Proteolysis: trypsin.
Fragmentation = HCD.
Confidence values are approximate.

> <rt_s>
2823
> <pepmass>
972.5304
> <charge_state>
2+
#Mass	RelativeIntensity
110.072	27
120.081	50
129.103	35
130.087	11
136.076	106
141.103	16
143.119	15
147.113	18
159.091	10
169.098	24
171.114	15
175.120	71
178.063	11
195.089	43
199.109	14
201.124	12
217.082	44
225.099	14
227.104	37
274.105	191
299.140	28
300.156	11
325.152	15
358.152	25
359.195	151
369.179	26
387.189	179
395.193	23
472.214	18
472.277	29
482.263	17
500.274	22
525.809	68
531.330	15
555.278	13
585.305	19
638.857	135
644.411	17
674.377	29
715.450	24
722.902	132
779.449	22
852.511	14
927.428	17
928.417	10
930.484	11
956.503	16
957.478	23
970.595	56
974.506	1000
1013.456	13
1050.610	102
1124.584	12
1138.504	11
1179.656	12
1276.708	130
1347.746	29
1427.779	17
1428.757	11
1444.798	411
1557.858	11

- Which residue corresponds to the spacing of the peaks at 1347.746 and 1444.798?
  The distance between the peaks is 97.052, which fits the residue mass of proline (P), 97.053.

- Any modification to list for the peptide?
  No.

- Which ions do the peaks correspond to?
  175.12 = y1+ +R, 531.33 = y5+, 644.41 = y6+ +I, 715.45 = y7+ +A, 852.51 = y8+ +H, 1050.61 = y10+ +PT, 525.81 = y10++, 1179.66 = y11+ +E, 1276.71 = y12+ +P, 638.86 = y12++, 1347.75 = y13+ +A, 674.38 = y13++, 1444.80 = y14+ +P, 722.90 = y14++, 779.45 = y15++ +I, 217.08 = b2+ +SE, 274.11 = b3+ +G, 387.19 = b4+ +L, 500.27 = b5+ +I, 1427.78 = y14-NH3+, 369.18 = b4-H2O+, 482.26 = b5-H2O+, 359.20 = a4+, 472.28 = a5+, 141.10 = PA-CO internal, 143.12 = GL-CO internal, 169.10 = PA internal, 171.11 = GL internal, 199.11 = PT internal, 227.10 = PE internal, 300.16 = EGL internal, 395.19 = PAPE internal, 110.07 = imm H

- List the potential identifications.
  SEGLIPAPEPTHAIAATIR
Estimated probability: 99%

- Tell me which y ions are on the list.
  y1, y5, y6, y7, y8, y10, y11, y12, y13, y14 and y15.